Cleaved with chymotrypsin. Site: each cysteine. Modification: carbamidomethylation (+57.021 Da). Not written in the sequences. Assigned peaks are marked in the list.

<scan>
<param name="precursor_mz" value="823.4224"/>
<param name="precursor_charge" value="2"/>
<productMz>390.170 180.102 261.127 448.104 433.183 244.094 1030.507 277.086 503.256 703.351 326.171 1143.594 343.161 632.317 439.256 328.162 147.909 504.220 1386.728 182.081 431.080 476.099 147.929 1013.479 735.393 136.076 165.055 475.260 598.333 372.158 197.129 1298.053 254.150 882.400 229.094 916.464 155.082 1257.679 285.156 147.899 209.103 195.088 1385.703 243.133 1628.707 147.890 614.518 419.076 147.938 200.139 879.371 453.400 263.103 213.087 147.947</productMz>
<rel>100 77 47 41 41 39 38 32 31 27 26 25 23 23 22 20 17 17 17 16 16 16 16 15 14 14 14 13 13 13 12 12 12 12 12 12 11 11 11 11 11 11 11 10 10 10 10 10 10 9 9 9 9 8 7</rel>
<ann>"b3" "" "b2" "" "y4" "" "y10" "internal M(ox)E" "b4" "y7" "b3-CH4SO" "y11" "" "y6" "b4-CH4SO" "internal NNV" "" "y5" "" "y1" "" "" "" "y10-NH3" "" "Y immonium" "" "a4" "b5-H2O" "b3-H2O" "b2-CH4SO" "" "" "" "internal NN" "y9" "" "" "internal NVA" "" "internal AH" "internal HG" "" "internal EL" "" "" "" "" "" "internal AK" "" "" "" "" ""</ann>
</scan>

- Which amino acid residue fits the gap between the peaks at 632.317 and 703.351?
  The gap amounts to 71.034; the matching residue is alanine (A) at residue mass 71.037.

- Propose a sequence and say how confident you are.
  IM(ox)ELINNVAKAHGGY (0.99)